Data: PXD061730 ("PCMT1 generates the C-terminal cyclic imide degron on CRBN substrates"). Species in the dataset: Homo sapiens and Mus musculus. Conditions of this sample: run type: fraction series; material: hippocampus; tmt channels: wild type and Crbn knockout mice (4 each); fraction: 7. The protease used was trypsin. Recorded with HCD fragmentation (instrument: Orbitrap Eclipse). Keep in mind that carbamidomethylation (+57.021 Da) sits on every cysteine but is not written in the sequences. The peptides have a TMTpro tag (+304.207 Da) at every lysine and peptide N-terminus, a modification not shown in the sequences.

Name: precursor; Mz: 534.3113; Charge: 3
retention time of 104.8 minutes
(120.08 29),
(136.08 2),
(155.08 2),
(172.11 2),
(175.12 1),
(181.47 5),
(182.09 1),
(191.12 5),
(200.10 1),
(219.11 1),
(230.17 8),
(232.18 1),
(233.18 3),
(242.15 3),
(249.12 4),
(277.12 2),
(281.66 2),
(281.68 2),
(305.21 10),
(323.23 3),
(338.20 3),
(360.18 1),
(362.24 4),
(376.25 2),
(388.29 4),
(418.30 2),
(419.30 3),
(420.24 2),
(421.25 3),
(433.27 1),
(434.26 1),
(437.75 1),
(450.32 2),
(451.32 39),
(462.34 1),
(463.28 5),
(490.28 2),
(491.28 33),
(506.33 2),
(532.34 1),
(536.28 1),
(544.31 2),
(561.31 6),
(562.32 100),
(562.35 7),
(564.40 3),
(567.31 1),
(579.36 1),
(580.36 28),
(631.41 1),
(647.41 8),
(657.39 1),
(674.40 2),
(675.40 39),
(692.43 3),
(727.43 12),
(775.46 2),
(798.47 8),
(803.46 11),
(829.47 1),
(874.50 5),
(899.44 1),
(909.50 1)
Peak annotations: imm F = 120.08, internal QA-CO = 172.11, internal AF-CO = 191.12, internal QA = 200.10, internal AF = 219.11, internal LQ = 242.15, internal FE-CO = 249.12, internal FE = 277.12, y(2)-H2O++ = 281.68, whole tag = 305.21, b(1)+ = 362.24, y(1)+ = 451.32, a(2)+ = 463.28, b(2)+ = 491.28, b(3)-H2O+ = 544.31, b(3)+ = 562.32, y(2)-H2O+ = 562.35, y(2)+ = 580.36, a(4)+ = 647.41, b(4)-H2O+ = 657.39, b(4)+ = 675.40, y(3)+ = 727.43, a(5)+ = 775.46, y(4)+ = 798.47, b(5)+ = 803.46, b(6)+ = 874.50, y(5)-NH3+ = 909.50
Interpretation: GEALQAFEK
Confidence in the match: 99%
Runners-up: none in contention
Modified residues: only the fixed ones; Explained intensity: 82%; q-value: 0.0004; Precursor neutral mass: 1599.912 Da; Residues the ladder does not order: none